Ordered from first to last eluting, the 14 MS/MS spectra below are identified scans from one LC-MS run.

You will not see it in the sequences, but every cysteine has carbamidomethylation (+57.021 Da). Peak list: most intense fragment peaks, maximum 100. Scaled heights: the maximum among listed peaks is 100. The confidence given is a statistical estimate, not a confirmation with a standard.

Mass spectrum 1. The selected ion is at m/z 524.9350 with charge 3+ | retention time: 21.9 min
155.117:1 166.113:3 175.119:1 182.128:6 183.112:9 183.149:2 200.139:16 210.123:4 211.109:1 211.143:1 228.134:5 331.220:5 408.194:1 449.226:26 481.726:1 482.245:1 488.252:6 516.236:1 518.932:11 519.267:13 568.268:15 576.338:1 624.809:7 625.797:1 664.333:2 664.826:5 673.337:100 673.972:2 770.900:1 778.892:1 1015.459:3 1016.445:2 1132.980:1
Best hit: QVPLCGNSIGTDRR
Estimated confidence: 0.90
PTMs: only the fixed ones | Chemical formula: C63H109N23O22S | Explained intensity: 87% | Protein: Oligoribonuclease (orn, A0A0D8FRZ3) | Observed mass: 1571.783 Da | Residues the ladder does not order: Q1-V2, G6-D12
Peak identities: 166.113 is y2²⁺, 175.119 is y1, 183.149 is int. PL-CO, 200.139 is a2, 210.123 is b2-H2O, 211.109 is b2-NH3, 211.143 is int. PL, 228.134 is b2, 331.220 is y2, 449.226 is y12³⁺, 488.252 is y9²⁺, 518.932 is p-H2O³⁺, 519.267 is p-H2O³⁺ M+1, 568.268 is y10²⁺, 624.809 is y11²⁺, 664.333 is y12-H2O²⁺, 664.826 is y12-NH3²⁺, 673.337 is y12²⁺

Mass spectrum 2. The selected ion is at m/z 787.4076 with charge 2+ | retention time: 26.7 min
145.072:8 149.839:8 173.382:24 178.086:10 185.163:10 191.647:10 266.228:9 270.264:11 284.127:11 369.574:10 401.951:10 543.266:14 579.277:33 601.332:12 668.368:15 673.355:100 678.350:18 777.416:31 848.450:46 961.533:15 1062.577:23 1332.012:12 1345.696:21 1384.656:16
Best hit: VEPGETIAVVGSSGSGK
Estimated confidence: 0.90
PTMs: none | Chemical formula: C66H112N18O26 | Explained intensity: 62% | Protein: Putative multidrug export ATP-binding/permease protein (FEAC_01620, A0A0D8FY70) | Observed mass: 1572.801 Da | Residues the ladder does not order: V1-E2, P3-E5, G11-K17
Peak identities: 284.127 is int. EPG, 579.277 is y7, 673.355 is y15²⁺, 678.350 is y8, 777.416 is y9, 848.450 is y10, 961.533 is y11, 1062.577 is y12, 1345.696 is y15

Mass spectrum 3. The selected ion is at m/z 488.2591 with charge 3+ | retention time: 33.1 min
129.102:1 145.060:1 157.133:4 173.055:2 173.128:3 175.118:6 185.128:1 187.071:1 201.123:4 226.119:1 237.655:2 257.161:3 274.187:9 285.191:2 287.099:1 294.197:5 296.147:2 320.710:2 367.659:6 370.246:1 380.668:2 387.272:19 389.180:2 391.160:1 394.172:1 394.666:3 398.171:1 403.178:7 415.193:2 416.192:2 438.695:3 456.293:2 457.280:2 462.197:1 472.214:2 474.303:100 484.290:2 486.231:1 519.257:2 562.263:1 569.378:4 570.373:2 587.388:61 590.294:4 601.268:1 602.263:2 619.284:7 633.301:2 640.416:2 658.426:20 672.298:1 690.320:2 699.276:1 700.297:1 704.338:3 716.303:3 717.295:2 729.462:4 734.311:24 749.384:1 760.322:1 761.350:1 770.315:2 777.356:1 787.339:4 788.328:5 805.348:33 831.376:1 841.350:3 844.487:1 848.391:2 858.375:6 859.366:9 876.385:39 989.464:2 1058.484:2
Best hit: DGNKGFDAALSLVR
Estimated confidence: 0.99
PTMs: none | Chemical formula: C63H103N19O21 | Explained intensity: 90% | Protein: 6,7-dimethyl-8-ribityllumazine synthase (ribH, A0A0D8FVQ7) | Observed mass: 1461.755 Da | Residues the ladder does not order: D1-G2
Peak identities: 145.060 is a2, 157.133 is int. AL-CO, 173.055 is b2, 173.128 is int. LS-CO, 175.118 is y1, 185.128 is int. AL, 187.071 is int. DA, 201.123 is int. LS, 237.655 is y4²⁺, 257.161 is y2-NH3, 274.187 is y2, 285.191 is y5-H2O²⁺, 287.099 is b3, 294.197 is y5²⁺, 320.710 is y6-H2O²⁺, 367.659 is b7²⁺, 370.246 is y3-NH3, 387.272 is y3, 391.160 is int. GFDA, 394.172 is b8-H2O²⁺, 394.666 is b8-NH3²⁺, 398.171 is b4-NH3, 403.178 is b8²⁺, 415.193 is b4, 438.695 is b9²⁺, 456.293 is y4-H2O, 457.280 is y4-NH3, 472.214 is b5, 474.303 is y4, 486.231 is b10-H2O²⁺, 569.378 is y5-H2O, 587.388 is y5, 601.268 is b6-H2O, 602.263 is b6-NH3, 619.284 is b6, 640.416 is y6-H2O, 658.426 is y6, 716.303 is b7-H2O, 729.462 is y7, 734.311 is b7, 777.356 is a8, 787.339 is b8-H2O, 788.328 is b8-NH3, 805.348 is b8, 844.487 is y8, 848.391 is a9, 858.375 is b9-H2O, 859.366 is b9-NH3, 876.385 is b9, 989.464 is b10, 1058.484 is b11-H2O

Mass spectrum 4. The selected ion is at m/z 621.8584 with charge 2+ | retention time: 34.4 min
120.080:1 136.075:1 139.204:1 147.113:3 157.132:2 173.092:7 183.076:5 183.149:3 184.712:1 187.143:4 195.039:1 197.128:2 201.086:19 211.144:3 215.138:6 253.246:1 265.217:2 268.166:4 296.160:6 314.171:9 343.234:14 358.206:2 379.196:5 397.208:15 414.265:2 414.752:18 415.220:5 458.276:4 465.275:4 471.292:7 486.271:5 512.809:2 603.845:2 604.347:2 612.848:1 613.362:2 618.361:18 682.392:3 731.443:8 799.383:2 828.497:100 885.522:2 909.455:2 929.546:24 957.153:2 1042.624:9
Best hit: EALTPLFGAPVK
Estimated confidence: 0.99
PTMs: none | Chemical formula: C59H95N13O16 | Explained intensity: 89% | Protein: Valine--tRNA ligase (valS, A0A0D8FVX9) | Observed mass: 1241.702 Da | Residues the ladder does not order: E1-A2, G8-A9, P10-V11
Peak identities: 120.080 is immonium F, 147.113 is y1, 173.092 is a2, 183.076 is b2-H2O, 183.149 is int. PL-CO, 187.143 is int. LT-CO, 197.128 is int. PV, 201.086 is b2, 211.144 is int. PL, 215.138 is int. LT, 268.166 is int. APV, 296.160 is b3-H2O, 314.171 is b3, 343.234 is y3, 397.208 is b4-H2O, 414.752 is y8²⁺, 415.220 is b4, 465.275 is y9²⁺, 471.292 is y5, 486.271 is int. PLFGA, 512.809 is y10-H2O²⁺, 612.848 is p-H2O²⁺, 618.361 is y6, 731.443 is y7, 828.497 is y8, 929.546 is y9, 1042.624 is y10

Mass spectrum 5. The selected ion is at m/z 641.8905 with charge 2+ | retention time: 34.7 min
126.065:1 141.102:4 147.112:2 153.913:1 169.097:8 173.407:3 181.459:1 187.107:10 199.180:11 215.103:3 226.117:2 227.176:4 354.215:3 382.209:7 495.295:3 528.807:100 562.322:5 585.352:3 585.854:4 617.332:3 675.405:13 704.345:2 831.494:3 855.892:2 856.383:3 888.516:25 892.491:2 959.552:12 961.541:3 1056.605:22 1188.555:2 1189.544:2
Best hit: LLPAGGVIASGSIK
Estimated confidence: 0.99
PTMs: none | Chemical formula: C58H103N15O17 | Explained intensity: 83% | Protein: Glutathione import ATP-binding protein GsiA (gsiA1, A0A0D8FYT6) | Observed mass: 1281.766 Da | Residues the ladder does not order: G6-V7, A9-I13
Peak identities: 141.102 is int. PA-CO, 147.112 is y1, 169.097 is int. PA, 199.180 is a2, 226.117 is int. PAG, 227.176 is b2, 382.209 is int. PAGGV, 495.295 is int. PAGGVI, 528.807 is y12²⁺, 562.322 is y6, 585.352 is y13²⁺, 675.405 is y7, 831.494 is y9, 888.516 is y10, 959.552 is y11, 1056.605 is y12

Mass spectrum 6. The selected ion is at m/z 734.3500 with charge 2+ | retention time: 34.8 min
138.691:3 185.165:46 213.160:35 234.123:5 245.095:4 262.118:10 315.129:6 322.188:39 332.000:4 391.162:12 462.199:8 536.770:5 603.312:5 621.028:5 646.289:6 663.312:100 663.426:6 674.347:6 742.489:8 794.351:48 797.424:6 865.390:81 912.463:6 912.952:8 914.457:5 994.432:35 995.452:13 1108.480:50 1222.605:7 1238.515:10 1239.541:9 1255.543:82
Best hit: VIFNEAMPEDFR
Estimated confidence: 0.99
PTMs: none | Chemical formula: C66H98N16O20S | Explained intensity: 86% | Protein: DNA-directed RNA polymerase subunit beta' (rpoC, A0A0D8FX28) | Observed mass: 1466.685 Da | Residues the ladder does not order: V1-I2, P8-D10, F11-R12
Peak identities: 185.165 is a2, 213.160 is b2, 234.123 is int. FN-CO, 262.118 is int. FN, 315.129 is int. NEA, 322.188 is y2, 391.162 is int. FNE, 462.199 is int. FNEA, 603.312 is b5, 646.289 is y5-NH3, 663.312 is y5, 674.347 is b6, 794.351 is y6, 865.390 is y7, 994.432 is y8, 1108.480 is y9, 1238.515 is y10-NH3, 1255.543 is y10

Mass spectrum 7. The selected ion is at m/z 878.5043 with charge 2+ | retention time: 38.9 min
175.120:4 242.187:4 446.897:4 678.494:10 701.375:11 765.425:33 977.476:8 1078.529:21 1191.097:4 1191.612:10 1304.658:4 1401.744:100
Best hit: LLKPLLTADTIMVGDR
Estimated confidence: 0.90
PTMs: none | Chemical formula: C78H138N20O23S | Explained intensity: 95% | Protein: Putative hydrolase YutF (yutF, A0A0D8FXI2) | Observed mass: 1754.994 Da | Residues the ladder does not order: P4-L5, A8-D15
Peak identities: 175.120 is y1, 242.187 is int. LK, 678.494 is b6, 701.375 is y13²⁺, 765.425 is y14²⁺, 977.476 is y9, 1078.529 is y10, 1191.612 is y11, 1401.744 is y13

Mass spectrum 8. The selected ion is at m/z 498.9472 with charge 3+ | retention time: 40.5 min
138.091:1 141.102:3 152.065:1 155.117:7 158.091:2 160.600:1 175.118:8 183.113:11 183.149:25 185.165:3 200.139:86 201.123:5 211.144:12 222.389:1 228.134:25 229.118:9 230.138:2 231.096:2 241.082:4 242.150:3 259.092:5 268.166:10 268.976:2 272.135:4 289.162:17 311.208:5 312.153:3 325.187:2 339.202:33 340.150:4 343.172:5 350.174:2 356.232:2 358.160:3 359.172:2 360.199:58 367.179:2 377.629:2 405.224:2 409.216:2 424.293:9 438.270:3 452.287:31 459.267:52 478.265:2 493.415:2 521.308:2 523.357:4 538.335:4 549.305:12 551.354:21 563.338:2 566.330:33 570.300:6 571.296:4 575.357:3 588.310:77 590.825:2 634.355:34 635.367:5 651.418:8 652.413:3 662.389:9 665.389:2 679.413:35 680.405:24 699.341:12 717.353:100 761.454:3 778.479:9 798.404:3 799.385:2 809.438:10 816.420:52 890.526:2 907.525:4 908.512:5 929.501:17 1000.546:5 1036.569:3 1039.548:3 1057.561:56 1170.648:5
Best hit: NLPIGAIVEEVANR
Estimated confidence: 0.99
PTMs: none | Chemical formula: C65H111N19O21 | Explained intensity: 88% | Protein: DNA-directed RNA polymerase subunit beta' (rpoC, A0A0D8FX28) | Observed mass: 1493.820 Da | Residues the ladder does not order: N1-L2
Peak identities: 158.091 is y1-NH3, 175.118 is y1, 183.149 is int. LP-CO, 200.139 is a2, 201.123 is int. VE-CO, 211.144 is int. LP, 228.134 is b2, 229.118 is int. VE, 230.138 is y4²⁺, 231.096 is int. EE-CO, 241.082 is int. EE-H2O, 242.150 is int. IGA, 259.092 is int. EE, 268.166 is int. PIG, 272.135 is y2-NH3, 289.162 is y2, 325.187 is b3, 339.202 is int. PIGA, 340.150 is int. VEE-H2O, 343.172 is y3-NH3, 350.174 is y6-H2O²⁺, 358.160 is int. VEE, 360.199 is y3, 438.270 is b4, 452.287 is int. PIGAI, 459.267 is y4, 478.265 is b5-NH3, 538.335 is a6, 549.305 is b6-NH3, 551.354 is int. PIGAIV, 566.330 is b6, 570.300 is y5-H2O, 588.310 is y5, 634.355 is y12²⁺, 651.418 is a7, 662.389 is b7-NH3, 679.413 is b7, 699.341 is y6-H2O, 717.353 is y6, 761.454 is b8-NH3, 778.479 is b8, 798.404 is y7-H2O, 816.420 is y7, 907.525 is b9, 929.501 is y8, 1000.546 is y9, 1036.569 is b10, 1039.548 is y10-H2O, 1057.561 is y10, 1170.648 is y11

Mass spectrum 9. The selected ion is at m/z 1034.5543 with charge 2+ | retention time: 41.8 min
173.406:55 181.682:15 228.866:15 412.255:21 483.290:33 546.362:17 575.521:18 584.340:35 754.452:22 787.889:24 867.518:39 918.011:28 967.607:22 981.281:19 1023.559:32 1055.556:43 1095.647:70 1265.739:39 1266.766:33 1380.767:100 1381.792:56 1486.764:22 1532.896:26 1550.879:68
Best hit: AEVSMGLDGIEVLAVTAPAPK
Estimated confidence: 0.90
PTMs: none | Chemical formula: C91H154N22O30S | Explained intensity: 50% | Protein: Uncharacterized protein (FEAC_02540, A0A0D8FYU5) | Observed mass: 2067.094 Da | Residues the ladder does not order: A1-M5, G6-L7, G9-I10, E11-V12, A14-V15, P18-K21
Peak identities: 412.255 is y4, 483.290 is y5, 584.340 is y6, 754.452 is y8, 867.518 is y9, 1095.647 is y11, 1265.739 is y13, 1380.767 is y14, 1550.879 is y16

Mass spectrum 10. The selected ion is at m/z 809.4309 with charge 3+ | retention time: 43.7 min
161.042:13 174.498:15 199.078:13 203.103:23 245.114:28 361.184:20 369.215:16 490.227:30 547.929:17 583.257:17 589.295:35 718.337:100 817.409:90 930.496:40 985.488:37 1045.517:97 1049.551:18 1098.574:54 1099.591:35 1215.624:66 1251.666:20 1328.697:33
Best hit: LTTAIGEAGGNILGIDLVEVEGER
Estimated confidence: 0.90
PTMs: none | Chemical formula: C104H176N28O38 | Explained intensity: 81% | Protein: NAD-dependent malic enzyme (FEAC_09470, A0A0D8FVD9) | Observed mass: 2425.271 Da | Residues the ladder does not order: L1-N11, G14-I15, G22-R24
Peak identities: 203.103 is int. TT, 361.184 is y3, 369.215 is b4-H2O, 490.227 is y4, 589.295 is y5, 718.337 is y6, 817.409 is y7, 930.496 is y8, 985.488 is b11, 1045.517 is y9, 1098.574 is b12, 1215.624 is y11, 1251.666 is b14-NH3, 1328.697 is y12

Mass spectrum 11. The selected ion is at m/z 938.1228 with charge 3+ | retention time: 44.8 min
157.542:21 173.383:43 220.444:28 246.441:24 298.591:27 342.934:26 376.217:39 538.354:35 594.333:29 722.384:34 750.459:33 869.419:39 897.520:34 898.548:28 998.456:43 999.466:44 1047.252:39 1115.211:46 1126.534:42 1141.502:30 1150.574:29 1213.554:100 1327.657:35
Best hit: TLTFNMVYASGLTSLSQEM[Oxidation]GAFASAAK
Estimated confidence: 0.90
PTMs: oxidation on M19 | Chemical formula: C123H194N30O41S2 | Explained intensity: 44% | Protein: Bacterial extracellular solute-binding protein (FEAC_09250, A0A0D8FVB3) | Observed mass: 2811.347 Da | Residues the ladder does not order: T1-L15, G20-A21, F22-A23, S24-K27
Peak identities: 376.217 is y4, 594.333 is y6, 722.384 is y8, 869.419 is y9, 998.456 is y10, 999.466 is y10 M+1, 1126.534 is y11, 1213.554 is y12

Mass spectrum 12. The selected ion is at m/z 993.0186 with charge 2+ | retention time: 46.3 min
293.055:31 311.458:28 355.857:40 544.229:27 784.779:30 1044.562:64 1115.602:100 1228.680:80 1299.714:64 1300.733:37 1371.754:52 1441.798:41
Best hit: GATNAEAAAIALEDILTANR
Estimated confidence: 0.90
PTMs: none | Chemical formula: C83H141N25O31 | Explained intensity: 63% | Protein: Methyl-accepting chemotaxis protein PctA (pctA, A0A0D8FRX0) | Observed mass: 1984.023 Da | Residues the ladder does not order: G1-E6, L12-R20
Peak identities: 544.229 is b6, 1044.562 is y9, 1115.602 is y10, 1228.680 is y11, 1299.714 is y12, 1441.798 is y14

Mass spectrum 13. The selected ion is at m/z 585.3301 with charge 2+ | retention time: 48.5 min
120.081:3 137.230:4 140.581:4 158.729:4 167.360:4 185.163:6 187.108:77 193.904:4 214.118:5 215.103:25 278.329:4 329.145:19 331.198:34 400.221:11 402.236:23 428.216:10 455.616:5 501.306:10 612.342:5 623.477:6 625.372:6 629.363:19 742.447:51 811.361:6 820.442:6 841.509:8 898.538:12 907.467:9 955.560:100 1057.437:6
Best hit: DVGGVIQVAPSK
Estimated confidence: 0.99
PTMs: none | Chemical formula: C51H88N14O17 | Explained intensity: 84% | Protein: Foldase protein PrsA (prsA, A0A0D8FUV8) | Observed mass: 1168.646 Da | Residues the ladder does not order: D1-V2, P10-K12
Peak identities: 187.108 is a2, 214.118 is int. VGG, 215.103 is b2, 329.145 is b4, 331.198 is y3, 400.221 is a5, 402.236 is y4, 428.216 is b5, 501.306 is y5, 612.342 is y6-NH3, 629.363 is y6, 742.447 is y7, 841.509 is y8, 898.538 is y9, 955.560 is y10

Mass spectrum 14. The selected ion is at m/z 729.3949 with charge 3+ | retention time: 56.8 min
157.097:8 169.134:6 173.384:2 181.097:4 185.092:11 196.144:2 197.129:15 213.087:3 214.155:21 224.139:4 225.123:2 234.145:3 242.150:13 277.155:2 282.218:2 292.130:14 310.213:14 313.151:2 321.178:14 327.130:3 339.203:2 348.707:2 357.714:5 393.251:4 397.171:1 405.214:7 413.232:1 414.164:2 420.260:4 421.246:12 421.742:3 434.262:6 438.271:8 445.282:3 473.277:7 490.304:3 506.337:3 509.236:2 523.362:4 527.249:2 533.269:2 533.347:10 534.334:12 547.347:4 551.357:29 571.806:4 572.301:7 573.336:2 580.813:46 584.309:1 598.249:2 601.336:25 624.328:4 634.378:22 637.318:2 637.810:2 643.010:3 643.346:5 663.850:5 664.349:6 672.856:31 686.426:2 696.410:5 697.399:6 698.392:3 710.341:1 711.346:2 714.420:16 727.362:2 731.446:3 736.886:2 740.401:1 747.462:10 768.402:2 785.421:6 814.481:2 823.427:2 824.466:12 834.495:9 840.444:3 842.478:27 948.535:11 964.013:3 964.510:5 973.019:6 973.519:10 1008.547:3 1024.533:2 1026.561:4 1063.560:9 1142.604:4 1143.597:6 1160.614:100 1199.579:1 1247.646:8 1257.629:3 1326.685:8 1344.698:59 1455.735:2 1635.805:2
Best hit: QLPVIYQPSPDNSISLISSK
Estimated confidence: 0.99
PTMs: none | Chemical formula: C98H160N24O32 | Explained intensity: 90% | Protein: Periplasmic oligopeptide-binding protein (oppA, A0A0D8FXN5) | Observed mass: 2185.163 Da | Residues the ladder does not order: Q1-L2, S19-K20
Peak identities: 157.097 is int. PS-CO, 169.134 is int. PV-CO, 185.092 is int. PS, 197.129 is int. PV, 213.087 is int. PD, 214.155 is a2, 224.139 is b2-H2O, 225.123 is b2-NH3, 234.145 is y2, 242.150 is b2, 277.155 is int. IY, 292.130 is int. YQ, 310.213 is int. LPV, 313.151 is int. QPS, 321.178 is y3, 327.130 is int. PDN, 339.203 is b3, 397.171 is int. PSPD, 405.214 is int. IYQ, 414.164 is int. SPDN, 420.260 is b4-H2O, 421.246 is b4-NH3, 434.262 is y4, 438.271 is b4, 473.277 is int. PVIY, 523.362 is a5, 527.249 is int. PDNSI, 533.347 is b5-H2O, 534.334 is b5-NH3, 547.347 is y5, 551.357 is b5, 571.806 is y11-H2O²⁺, 572.301 is y11-NH3²⁺, 580.813 is y11²⁺, 598.249 is int. PSPDNS, 601.336 is int. PVIYQ, 624.328 is y12²⁺, 634.378 is y6, 663.850 is y13-H2O²⁺, 664.349 is y13-H2O²⁺ M+1, 672.856 is y13²⁺, 686.426 is a6, 696.410 is b6-H2O, 697.399 is b6-NH3, 698.392 is int. PVIYQP, 714.420 is b6, 736.886 is y14²⁺, 747.462 is y7, 814.481 is a7, 824.466 is b7-H2O, 834.495 is y8, 842.478 is b7, 948.535 is y9, 964.013 is y18-H2O²⁺, 964.510 is y18-NH3²⁺, 973.019 is y18²⁺, 973.519 is y18²⁺ M+1, 1008.547 is b9-H2O, 1026.561 is b9, 1063.560 is y10, 1142.604 is y11-H2O, 1143.597 is y11-NH3, 1160.614 is y11, 1247.646 is y12, 1326.685 is y13-H2O, 1344.698 is y13, 1455.735 is y14-NH3

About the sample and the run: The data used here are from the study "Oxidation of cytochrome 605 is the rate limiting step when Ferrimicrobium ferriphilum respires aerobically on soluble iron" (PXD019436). The sample was taken from Ferrimicrobium acidiphilum DSM 19497. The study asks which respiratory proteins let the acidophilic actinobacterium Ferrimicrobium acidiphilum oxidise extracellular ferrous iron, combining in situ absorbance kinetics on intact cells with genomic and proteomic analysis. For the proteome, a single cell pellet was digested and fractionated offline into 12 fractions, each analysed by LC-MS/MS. The sample: strain: DSM 19497; material: cells. The digesting enzyme was trypsin. These are HCD spectra acquired on Orbitrap Fusion.